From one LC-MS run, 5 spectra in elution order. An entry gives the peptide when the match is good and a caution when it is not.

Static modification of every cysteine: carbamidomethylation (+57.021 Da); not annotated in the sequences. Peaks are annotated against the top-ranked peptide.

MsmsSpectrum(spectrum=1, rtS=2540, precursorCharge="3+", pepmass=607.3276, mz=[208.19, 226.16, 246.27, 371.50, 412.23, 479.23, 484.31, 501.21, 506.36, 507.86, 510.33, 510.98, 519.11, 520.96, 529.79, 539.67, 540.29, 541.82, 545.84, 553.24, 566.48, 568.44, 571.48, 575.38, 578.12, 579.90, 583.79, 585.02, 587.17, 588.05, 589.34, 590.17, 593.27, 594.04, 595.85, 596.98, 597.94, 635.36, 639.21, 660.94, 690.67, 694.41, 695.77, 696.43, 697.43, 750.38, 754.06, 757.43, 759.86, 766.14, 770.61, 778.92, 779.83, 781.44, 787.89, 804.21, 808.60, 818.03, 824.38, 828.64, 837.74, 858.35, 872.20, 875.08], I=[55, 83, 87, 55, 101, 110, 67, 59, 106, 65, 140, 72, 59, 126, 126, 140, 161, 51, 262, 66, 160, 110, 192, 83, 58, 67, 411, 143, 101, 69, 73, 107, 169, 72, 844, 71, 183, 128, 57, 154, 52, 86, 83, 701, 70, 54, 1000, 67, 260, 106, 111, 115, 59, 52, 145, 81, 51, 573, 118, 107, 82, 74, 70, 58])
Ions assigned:
ion	m/z
y(2)	246.27
b(4)-NH3	412.23
b(9)++	479.23
y(4)	506.36
y(8)++	510.33
y(14)+++	545.84
y(15)+++	583.79
b(11)++	593.27
y(5)	635.36
y(11)++	660.94
y(12)++	696.43
y(6)	750.38
y(13)++	754.06
b(14)-H2O++	778.92
b(14)++	787.89
y(14)++	818.03
b(15)-H2O++	828.64
b(15)++	837.74
y(15)++	875.08
Best hit: ANKDATAERIDEFIVK (very high)

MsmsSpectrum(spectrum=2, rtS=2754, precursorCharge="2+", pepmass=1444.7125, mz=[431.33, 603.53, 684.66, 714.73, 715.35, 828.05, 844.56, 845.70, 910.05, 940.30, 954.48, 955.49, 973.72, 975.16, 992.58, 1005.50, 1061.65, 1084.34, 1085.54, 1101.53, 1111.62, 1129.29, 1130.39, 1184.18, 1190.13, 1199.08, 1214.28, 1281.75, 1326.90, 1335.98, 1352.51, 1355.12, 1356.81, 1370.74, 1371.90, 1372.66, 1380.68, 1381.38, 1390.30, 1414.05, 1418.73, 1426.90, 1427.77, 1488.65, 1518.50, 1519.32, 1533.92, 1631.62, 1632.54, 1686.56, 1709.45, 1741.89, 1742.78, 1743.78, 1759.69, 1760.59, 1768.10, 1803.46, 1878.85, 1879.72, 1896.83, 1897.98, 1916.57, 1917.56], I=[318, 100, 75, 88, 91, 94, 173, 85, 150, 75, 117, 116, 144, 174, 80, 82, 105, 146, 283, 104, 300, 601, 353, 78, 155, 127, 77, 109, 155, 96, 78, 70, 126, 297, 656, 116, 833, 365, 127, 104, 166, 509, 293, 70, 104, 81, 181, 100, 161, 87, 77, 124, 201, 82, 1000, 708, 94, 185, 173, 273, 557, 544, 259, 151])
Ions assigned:
ion	m/z
y(3)	431.33
y(7)	844.56
y(7) M+1	845.70
y(8)-H2O	954.48
b(9)-NH3	975.16
b(9)	992.58
y(9)	1085.54
a(10)	1101.53
b(10)	1129.29
b(10) M+1	1130.39
y(12)-H2O	1352.51
y(12)	1370.74
b(24)++	1371.90
b(13)	1518.50
b(13) M+1	1519.32
y(13)	1533.92
b(15)-H2O	1686.56
y(15)-H2O	1741.89
y(15)-NH3	1742.78
y(15)-NH3 M+1	1743.78
y(15)	1759.69
y(15) M+1	1760.59
y(16)-H2O	1878.85
y(16)	1896.83
y(16) M+1	1897.98
b(17)	1916.57
b(17) M+1	1917.56
Best hit: FACNGTVIEHPEYGEVIQLQGDQRK (very high)

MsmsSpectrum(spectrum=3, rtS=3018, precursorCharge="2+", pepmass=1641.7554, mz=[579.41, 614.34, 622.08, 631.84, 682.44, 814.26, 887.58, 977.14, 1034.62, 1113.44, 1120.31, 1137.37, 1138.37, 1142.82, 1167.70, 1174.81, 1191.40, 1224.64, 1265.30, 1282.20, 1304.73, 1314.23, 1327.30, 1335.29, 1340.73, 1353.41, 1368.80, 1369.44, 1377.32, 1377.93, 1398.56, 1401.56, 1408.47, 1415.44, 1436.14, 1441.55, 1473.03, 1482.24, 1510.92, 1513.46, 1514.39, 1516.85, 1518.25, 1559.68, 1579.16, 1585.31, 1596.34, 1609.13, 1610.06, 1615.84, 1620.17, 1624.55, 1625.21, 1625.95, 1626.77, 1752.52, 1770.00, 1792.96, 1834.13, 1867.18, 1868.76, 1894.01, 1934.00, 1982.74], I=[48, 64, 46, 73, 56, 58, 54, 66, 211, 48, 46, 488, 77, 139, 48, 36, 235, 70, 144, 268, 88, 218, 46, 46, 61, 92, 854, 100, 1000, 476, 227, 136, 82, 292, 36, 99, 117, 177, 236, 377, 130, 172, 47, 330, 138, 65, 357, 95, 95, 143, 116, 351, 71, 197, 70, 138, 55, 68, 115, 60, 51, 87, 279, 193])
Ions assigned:
ion	m/z
y(7)	814.26
y(8)	977.14
y(9)	1137.37
y(9) M+1	1138.37
y(20)++	1191.40
y(21)++	1265.30
y(22)-H2O++	1304.73
y(11)	1353.41
y(23)-H2O++	1368.80
y(23)++	1377.32
b(13)-NH3	1398.56
b(13)	1415.44
y(12)	1513.46
y(12) M+1	1514.39
b(27)-H2O++	1559.68
b(16)	1770.00
y(16)	1982.74
Best hit: NSLVDKPFAAKEDQLLCTDCYSNEYSSK (high)

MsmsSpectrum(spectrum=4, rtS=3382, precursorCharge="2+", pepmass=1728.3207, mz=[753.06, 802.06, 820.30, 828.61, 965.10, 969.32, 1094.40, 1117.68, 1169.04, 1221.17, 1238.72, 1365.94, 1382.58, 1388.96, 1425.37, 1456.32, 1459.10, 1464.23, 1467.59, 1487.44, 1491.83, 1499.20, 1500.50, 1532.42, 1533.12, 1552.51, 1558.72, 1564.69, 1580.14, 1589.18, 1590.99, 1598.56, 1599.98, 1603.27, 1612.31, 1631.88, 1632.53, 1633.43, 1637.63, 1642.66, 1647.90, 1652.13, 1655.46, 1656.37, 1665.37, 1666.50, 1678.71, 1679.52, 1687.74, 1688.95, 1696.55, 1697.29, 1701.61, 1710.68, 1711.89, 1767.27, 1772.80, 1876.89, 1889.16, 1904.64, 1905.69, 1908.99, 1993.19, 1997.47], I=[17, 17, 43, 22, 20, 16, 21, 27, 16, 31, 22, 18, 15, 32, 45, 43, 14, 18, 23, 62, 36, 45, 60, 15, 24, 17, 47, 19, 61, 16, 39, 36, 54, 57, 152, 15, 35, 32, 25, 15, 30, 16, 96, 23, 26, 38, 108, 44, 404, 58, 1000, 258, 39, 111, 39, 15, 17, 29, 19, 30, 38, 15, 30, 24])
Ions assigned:
ion	m/z
b(7)	820.30
y(25)++	1238.72
b(12)	1425.37
y(28)++	1456.32
b(32)++ or y(32)-H2O++	1655.46
b(14)	1666.50
b(16)	1904.64
b(16) M+1	1905.69
Best hit: KEAESCDCLQGFQLTHSLGGGTGSGM(ox)GTLLISK (low); alternatively KEAESCDCLQGFQLTHSLGGGTGSGM(ox)GTLLLSK (very low)
Leucine and isoleucine cannot be told apart here.

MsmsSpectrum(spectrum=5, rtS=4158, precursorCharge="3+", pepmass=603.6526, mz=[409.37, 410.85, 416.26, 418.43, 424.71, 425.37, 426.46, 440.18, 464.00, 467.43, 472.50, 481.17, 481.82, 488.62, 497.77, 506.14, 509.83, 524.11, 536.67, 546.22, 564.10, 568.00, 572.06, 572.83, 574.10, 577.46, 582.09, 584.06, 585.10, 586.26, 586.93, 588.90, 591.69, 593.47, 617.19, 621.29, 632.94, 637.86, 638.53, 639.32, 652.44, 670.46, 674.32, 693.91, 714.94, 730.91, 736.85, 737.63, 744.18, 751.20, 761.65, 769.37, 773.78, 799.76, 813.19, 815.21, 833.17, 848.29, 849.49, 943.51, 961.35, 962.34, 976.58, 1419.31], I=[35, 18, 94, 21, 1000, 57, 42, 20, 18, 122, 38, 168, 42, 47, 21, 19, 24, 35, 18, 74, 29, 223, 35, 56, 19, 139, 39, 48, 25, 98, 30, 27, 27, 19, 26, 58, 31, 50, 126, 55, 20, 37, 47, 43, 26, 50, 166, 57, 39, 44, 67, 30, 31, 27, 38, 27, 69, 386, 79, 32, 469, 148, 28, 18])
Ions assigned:
ion	m/z
y(7)++ or b(7)++	424.71
y(8)++ or b(8)++	481.17
y(9)++	509.83
y(4)	524.11
b(4)-NH3	546.22
b(10)-H2O++	577.46
b(10)++	586.26
y(6)	751.20
y(7) or b(7)	848.29
y(8) or b(8)	961.35
Best hit: TWKFVEGLPINDFSR (very high)

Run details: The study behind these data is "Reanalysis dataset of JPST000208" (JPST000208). Sample from Homo sapiens. SILAC-labelled cell lysates (SW480 light, SW620 heavy) mixed, digested, separated by strong cation exchange fractionation followed by reversed-phase nanoLC-MS/MS with CID on an LTQ Orbitrap Velos. Sample conditions: material: cultured cells; health: colorectal cancer; mixed cell lines: SW480 (non-metastatic) and SW620 (metastatic). The digestion used trypsin. MS used: LTQ Orbitrap Velos. MS2 resolution: low (0.5 m/z tolerance).